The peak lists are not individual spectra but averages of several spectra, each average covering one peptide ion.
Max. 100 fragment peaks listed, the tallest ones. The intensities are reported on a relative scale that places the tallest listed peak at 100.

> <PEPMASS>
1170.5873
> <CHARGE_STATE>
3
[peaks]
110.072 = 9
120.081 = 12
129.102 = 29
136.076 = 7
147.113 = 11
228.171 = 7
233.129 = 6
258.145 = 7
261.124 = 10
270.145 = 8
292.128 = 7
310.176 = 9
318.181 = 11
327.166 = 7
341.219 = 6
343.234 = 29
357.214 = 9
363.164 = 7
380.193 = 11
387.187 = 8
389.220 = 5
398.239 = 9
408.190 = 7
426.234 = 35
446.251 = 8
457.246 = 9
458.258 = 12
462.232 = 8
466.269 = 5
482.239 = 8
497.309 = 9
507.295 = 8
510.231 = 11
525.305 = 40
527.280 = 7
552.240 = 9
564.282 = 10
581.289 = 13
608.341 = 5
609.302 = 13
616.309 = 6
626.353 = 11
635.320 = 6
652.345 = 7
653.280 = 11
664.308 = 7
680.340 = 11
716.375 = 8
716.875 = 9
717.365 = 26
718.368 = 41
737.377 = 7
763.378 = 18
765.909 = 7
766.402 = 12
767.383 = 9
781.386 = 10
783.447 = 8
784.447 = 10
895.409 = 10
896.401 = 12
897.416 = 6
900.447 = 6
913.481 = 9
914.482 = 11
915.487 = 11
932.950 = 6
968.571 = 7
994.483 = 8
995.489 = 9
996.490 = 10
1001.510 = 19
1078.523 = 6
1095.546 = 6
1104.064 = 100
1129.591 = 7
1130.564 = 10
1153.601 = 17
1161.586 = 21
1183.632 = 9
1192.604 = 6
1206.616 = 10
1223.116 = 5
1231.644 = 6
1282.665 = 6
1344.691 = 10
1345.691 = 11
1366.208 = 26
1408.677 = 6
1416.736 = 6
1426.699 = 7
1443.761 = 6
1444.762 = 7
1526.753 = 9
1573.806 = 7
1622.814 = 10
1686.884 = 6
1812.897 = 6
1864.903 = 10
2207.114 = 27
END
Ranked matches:
  VKETPN[Deamidated]ATWPVHAVITN[Deamidated]STYDGLLYNTDFIK 0.90
Formula: C161H241N37O51; Backbone bonds with an ion: 9 of 30; From protein: Inducible lysine decarboxylase (cadA, P0A9H3); Location: 289-319; Species: Escherichia coli
Fragment annotation: y1 (147.113), y6 (737.377), y7 (900.447), y10 (1183.632), y27++ (1526.753), b2 (228.171), b3 (357.214), b4 (458.258), b13++ (716.875), b14++ (766.402), y1-H2O (129.102), y8-NH3 (996.490), b6-NH3++ (327.166), b11-H2O (1206.616), immonium H (110.072), immonium F (120.081), immonium Y (136.076)

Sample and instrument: Organism(s): Escherichia coli. MS2 fragmentation method: HCD.